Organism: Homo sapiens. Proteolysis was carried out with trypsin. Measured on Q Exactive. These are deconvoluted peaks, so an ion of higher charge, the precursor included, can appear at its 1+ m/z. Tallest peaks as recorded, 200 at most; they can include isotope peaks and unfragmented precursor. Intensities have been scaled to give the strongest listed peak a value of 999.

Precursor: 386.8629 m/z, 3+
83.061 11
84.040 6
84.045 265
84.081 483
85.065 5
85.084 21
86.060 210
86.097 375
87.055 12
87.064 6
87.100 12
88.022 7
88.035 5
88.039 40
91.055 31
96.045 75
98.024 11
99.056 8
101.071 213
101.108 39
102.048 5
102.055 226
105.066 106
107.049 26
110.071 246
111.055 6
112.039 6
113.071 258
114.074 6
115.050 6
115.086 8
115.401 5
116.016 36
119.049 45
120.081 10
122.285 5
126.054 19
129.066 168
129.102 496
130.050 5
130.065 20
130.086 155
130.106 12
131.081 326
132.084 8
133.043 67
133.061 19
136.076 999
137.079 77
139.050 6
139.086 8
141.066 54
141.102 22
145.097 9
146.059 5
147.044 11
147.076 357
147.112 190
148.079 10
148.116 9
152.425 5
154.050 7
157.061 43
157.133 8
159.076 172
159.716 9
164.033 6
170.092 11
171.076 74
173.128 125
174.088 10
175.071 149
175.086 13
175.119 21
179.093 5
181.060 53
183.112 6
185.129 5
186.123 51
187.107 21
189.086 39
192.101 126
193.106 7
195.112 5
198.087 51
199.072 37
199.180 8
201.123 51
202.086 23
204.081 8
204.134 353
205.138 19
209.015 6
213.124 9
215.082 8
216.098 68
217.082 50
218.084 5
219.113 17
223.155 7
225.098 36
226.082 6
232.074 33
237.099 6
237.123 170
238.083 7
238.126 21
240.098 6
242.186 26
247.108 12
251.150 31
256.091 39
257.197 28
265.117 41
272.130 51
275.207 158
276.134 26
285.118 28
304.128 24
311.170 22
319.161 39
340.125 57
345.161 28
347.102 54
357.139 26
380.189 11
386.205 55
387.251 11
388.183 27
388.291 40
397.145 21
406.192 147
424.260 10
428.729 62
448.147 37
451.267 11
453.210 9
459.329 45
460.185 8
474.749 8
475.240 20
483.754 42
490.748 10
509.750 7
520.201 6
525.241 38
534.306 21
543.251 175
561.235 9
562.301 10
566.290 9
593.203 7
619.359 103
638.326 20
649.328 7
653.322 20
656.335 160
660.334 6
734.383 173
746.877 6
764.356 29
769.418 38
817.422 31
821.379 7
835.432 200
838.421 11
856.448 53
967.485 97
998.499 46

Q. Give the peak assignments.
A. Q-17 immonium = 84.05; K-17 immonium = 84.08; K-17 immonium iso1 = 85.08; L/I immonium = 86.10; L/I immonium iso1 = 87.10; D immonium = 88.04; Q immonium = 101.07; K immonium = 101.11; H immonium = 110.07; y1-18 = 129.10; y1-17 = 130.09; a2 = 147.08; y1 = 147.11; a2 iso1 = 148.08; y1 iso1 = 148.12; b2-18 = 157.06; b2 = 175.07; y2-18 = 186.12; y2-17 = 187.11; y2 = 204.13; y2 iso1 = 205.14; y5^2 = 272.13; b3-18 = 285.12; y3 = 319.16; internal-HSD = 340.13; y4-18 = 388.18; internal-HSDG = 397.15; y4 = 406.19; y8^2 = 428.73; internal-SLLH = 451.27; internal-LHSD = 453.21; y9-18^2 = 483.75; y5-18 = 525.24; y5 = 543.25; y6-18 = 638.33; y6 = 656.34; y7 = 769.42; y8 = 856.45; y9-17 = 967.49

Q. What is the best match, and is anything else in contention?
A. SSQSLLHSDGK, high

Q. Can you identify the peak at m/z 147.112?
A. That peak, m/z 147.112, is y1: the last residue (K), charge 1+.

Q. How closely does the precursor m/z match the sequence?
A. Error in ppm: -0.7 (calculated m/z 386.8632).

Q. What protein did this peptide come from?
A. Immunoglobulin kappa variable 2D-29 (IGKV2D-29, A0A075B6S2), residues 45 to 55 (shared; other genes: 1).